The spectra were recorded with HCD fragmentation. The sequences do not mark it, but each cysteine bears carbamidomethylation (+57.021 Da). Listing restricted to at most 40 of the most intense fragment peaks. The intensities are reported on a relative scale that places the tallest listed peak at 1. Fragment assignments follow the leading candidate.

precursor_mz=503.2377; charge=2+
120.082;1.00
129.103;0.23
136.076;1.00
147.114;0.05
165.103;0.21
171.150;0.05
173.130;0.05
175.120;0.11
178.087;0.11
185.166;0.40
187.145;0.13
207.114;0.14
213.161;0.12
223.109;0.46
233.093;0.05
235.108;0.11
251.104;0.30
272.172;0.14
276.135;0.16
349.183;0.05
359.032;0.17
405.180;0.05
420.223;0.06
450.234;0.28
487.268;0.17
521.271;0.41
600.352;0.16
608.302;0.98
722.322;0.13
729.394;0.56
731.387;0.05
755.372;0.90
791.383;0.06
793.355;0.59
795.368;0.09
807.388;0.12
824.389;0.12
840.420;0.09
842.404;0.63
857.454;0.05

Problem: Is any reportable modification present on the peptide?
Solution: No modification to report.

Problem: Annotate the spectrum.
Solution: y1 = 175.120, y3 = 349.183, y4 = 450.234, y5 = 521.271, y6 = 608.302, y7 = 755.372, y8 = 842.404, b2 = 251.104, y8-H2O = 824.389, b2-H2O = 233.093, a2 = 223.109, int SF-CO = 207.114, int SF = 235.108, immonium F = 120.082, immonium Y = 136.076

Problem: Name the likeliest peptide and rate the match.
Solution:
- YSFSATSSR [99%]

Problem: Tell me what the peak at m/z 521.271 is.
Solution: m/z 521.271 corresponds to y5, i.e. the last 5 residues (ATSSR), charge 1+.